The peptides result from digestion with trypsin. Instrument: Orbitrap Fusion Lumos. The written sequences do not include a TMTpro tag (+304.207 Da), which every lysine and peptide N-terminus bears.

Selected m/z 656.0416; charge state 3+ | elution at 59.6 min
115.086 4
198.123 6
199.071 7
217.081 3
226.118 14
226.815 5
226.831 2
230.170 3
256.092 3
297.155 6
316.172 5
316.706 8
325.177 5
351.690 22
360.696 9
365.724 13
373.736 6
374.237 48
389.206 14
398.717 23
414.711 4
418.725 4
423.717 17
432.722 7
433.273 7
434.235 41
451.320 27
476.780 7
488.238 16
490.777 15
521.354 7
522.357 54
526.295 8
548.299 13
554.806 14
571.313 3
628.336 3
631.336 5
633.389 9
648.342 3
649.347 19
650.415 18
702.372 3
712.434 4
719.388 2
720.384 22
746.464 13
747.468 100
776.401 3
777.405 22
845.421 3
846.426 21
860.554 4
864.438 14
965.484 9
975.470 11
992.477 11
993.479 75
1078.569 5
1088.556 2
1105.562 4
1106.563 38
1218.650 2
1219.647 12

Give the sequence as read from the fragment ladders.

Precursor (3+) at m/z 656.0416: neutral mass 1965.103 Da.

We read the y series from the C-terminus, starting from water plus a proton (19.018):
y1 451.320: +432.302 = K(+304.21)
y2 522.357: +71.037 = A
y3 650.415: +128.058 = Q
y4 747.468: +97.053 = P
y5 860.554: +113.086 = L/I
MH+ - last y ion: 1105.56 = an unresolved gap

We read the b series from the N-terminus, starting from a proton (1.007):
b1 433.273: +432.266 = Q with the terminal +304.21
b2 548.299: +115.026 = D
b3 649.347: +101.048 = T
b4 720.384: +71.037 = A
b5 777.405: +57.021 = G
b6 864.438: +87.033 = S
b7 993.479: +129.041 = E
b8 1106.563: +113.084 = L/I
b9 1219.647: +113.084 = L/I

Match = QDTAGSELLPQAK, mass (calc.) = 1965.103 Da. The masses do not tell L from I, so that choice is not read from the ladders.

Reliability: 99%
Fragment ions: y1 (451.320), y2 (522.357), y3 (650.415), y4 (747.468), y4^2 (374.237), y5 (860.554), b1 (433.273), b2 (548.299), b3 (649.347), b4 (720.384), b5 (777.405), b6 (864.438), b7 (993.479), b8 (1106.563), b9 (1219.647), y3-NH3 (633.389), y4-NH3^2 (365.724), b3-H2O (631.336), b4-H2O (702.372), b6-H2O (846.426), b7-H2O (975.470), b8-H2O (1088.556), a7 (965.484), a8 (1078.569), int(PQ-CO) (198.123), int(DT-H2O) (199.071), int(DT) (217.081), int(PQ) (226.118), int(PQA) (297.155)